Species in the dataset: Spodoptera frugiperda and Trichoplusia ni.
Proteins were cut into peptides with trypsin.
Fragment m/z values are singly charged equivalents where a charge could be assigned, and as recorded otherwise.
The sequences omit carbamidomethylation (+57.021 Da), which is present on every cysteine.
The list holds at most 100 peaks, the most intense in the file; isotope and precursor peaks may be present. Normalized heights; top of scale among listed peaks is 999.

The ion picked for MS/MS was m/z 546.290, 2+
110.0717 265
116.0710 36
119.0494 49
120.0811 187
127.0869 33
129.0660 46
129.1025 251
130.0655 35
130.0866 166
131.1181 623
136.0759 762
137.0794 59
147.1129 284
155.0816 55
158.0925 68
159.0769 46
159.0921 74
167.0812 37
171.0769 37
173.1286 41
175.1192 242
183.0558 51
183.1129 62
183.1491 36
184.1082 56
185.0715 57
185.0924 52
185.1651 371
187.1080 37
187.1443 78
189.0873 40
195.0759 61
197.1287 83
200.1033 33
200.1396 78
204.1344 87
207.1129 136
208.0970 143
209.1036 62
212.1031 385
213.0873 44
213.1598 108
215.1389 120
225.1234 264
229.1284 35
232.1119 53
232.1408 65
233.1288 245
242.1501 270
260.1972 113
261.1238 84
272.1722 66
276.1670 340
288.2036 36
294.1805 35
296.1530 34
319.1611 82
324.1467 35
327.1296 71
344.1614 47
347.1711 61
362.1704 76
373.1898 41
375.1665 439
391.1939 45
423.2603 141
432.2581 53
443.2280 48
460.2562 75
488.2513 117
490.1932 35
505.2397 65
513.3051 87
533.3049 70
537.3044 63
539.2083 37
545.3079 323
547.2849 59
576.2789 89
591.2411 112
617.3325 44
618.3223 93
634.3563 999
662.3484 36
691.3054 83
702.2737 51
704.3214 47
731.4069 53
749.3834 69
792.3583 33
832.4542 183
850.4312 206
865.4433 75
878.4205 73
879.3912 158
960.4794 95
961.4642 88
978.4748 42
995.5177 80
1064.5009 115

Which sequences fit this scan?
LQTDPNYLK
Est. probability: 0.99

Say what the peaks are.
129.1025 -> y1-H2O; 130.0866 -> y1-NH3; 136.0759 -> immonium Y; 137.0794 -> immonium Y+i; 147.1129 -> y1; 225.1234 -> b2-NH3; 242.1501 -> b2; 260.1972 -> y2; 327.1296 -> DPN internal; 375.1665 -> PNY internal; 423.2603 -> y3; 488.2513 -> PNYL internal; 490.1932 -> DPNY internal; 537.3044 -> y4; 617.3325 -> y5-NH3; 634.3563 -> y5; 749.3834 -> y6; 850.4312 -> y7; 960.4794 -> y8-H2O; 961.4642 -> y8-NH3

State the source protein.
SFRICE_006216 (SFRICE_006216, A0A2H1V8W0, Spodoptera frugiperda), residues 251 to 259; it is shared, with other genes numbering 1.

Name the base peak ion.
m/z 634.3563 = y5; the last 5 residues (PNYLK), charge 1+.

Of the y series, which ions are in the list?
y1, y2, y3, y4, y5, y6 and y7.

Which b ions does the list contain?
b2.